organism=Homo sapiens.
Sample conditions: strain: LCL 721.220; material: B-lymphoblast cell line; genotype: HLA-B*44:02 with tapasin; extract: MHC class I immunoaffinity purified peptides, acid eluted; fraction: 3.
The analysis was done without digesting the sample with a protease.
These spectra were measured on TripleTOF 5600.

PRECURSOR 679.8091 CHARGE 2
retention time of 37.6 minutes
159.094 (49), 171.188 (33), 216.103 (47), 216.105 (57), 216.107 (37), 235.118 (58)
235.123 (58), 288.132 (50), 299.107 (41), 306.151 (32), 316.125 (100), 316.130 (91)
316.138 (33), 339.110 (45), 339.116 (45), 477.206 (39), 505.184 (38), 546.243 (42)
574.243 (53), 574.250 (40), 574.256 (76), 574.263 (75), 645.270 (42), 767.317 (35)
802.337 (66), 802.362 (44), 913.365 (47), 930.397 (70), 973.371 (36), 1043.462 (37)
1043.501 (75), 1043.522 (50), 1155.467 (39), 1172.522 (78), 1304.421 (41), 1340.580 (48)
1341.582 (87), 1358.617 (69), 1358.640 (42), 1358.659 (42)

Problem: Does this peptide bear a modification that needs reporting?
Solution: No, none.

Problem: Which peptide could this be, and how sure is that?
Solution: WEIQNNPHASY
Probability: 0.99
Could also be: n/a

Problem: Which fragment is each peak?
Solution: imm W = 159.094; a2 = 288.132; b2 = 316.130; y4 = 477.206; y5 = 574.263; y7 = 802.337; y8-NH3 = 913.365; y8 = 930.397; y9 = 1043.501; y10 = 1172.522